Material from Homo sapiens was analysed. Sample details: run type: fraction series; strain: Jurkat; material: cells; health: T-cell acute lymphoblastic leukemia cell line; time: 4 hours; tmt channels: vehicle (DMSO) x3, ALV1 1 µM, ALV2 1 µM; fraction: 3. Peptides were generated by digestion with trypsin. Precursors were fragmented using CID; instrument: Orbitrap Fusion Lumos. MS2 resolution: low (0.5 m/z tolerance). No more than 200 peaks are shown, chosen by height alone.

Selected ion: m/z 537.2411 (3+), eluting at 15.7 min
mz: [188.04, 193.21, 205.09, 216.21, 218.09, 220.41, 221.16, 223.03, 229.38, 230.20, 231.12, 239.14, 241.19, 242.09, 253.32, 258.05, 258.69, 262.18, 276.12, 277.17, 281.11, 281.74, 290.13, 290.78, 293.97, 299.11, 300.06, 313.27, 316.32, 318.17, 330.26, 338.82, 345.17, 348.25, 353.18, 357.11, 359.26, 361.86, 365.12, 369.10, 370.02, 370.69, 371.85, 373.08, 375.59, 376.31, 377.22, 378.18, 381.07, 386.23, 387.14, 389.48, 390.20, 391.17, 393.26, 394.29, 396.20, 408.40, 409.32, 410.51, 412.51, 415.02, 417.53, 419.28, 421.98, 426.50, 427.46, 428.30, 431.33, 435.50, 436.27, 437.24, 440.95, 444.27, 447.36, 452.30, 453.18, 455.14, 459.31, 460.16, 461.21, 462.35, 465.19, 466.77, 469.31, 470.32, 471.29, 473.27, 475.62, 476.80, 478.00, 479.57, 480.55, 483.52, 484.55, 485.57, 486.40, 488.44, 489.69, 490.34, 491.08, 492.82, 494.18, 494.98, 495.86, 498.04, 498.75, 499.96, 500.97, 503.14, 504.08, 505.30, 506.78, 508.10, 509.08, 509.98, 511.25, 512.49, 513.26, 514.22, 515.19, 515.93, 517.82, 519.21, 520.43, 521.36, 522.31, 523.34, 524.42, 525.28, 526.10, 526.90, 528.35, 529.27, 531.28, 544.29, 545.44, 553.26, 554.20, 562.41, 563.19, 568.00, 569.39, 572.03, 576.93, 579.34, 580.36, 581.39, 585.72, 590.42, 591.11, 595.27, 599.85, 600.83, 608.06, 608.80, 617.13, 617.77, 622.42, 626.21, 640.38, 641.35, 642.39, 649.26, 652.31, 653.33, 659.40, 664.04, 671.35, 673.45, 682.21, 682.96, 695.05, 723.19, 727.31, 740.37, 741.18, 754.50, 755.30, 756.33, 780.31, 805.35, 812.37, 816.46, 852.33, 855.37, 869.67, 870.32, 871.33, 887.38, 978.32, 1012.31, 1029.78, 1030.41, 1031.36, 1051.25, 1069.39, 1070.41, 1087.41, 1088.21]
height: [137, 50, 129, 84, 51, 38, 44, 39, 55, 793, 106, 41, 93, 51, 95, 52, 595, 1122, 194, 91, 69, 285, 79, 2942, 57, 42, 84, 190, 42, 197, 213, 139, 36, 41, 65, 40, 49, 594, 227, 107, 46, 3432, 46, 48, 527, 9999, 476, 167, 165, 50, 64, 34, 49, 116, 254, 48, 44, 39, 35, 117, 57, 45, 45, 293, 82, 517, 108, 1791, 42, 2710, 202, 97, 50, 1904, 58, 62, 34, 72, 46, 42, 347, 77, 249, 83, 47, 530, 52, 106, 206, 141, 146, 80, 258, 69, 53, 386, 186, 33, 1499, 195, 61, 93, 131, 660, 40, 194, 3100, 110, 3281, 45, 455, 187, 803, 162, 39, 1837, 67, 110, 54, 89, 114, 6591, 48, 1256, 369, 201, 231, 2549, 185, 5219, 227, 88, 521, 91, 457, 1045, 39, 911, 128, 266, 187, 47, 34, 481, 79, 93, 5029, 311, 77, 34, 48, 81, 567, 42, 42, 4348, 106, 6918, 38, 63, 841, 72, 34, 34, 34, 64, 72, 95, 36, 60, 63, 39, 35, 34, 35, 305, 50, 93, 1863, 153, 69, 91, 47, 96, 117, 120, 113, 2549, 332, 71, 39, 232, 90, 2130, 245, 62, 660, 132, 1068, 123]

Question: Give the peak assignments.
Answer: 376.31 is y1+ | 523.34 is y2+ | 262.18 is y2++ | 580.36 is y3+ | 290.78 is y3++ | 740.37 is y4+ | 370.69 is y4++ | 428.30 is y5++ | 393.26 is b1+ | 553.26 is b2+ | 640.38 is b3+ | 755.30 is b4+ | 870.32 is b5+ | 435.50 is b5++ | 1030.41 is b6+ | 515.93 is b6++ | 1087.41 is b7+ | 544.29 is b7++ | 617.77 is b8++ | 562.41 is y3-H2O+ | 506.78 is b6-H2O++ | 1069.39 is b7-H2O+ | 525.28 is a2+ | 608.80 is b8-H2O++ or y8++ | 377.22 is y1+ 13C | 394.29 is b1+ 13C | 524.42 is y2+ 13C | 554.20 is b2+ 13C | 581.39 is y3+ 13C | 641.35 is b3+ 13C | 741.18 is y4+ 13C | 756.33 is b4+ 13C | 871.33 is b5+ 13C | 1031.36 is b6+ 13C | 1070.41 is b7-H2O+ 13C | 1088.21 is b7+ 13C

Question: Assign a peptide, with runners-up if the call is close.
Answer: [TMT6plex]-YC[Carbamidomethyl]SDDC[Carbamidomethyl]GM[Oxidation]K[TMT6plex]
Certainty: confident

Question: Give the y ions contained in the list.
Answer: y1, y2, y3, y4 and y5.

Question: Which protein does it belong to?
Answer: CXXC-type zinc finger protein 1 (CXXC1, Q9P0U4), residues 390 to 398.

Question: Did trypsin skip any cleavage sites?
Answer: The peptide contains none.

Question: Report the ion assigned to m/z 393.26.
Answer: m/z: 393.26 | Ion: b1+ | Description: the first residue (Y), charge 1+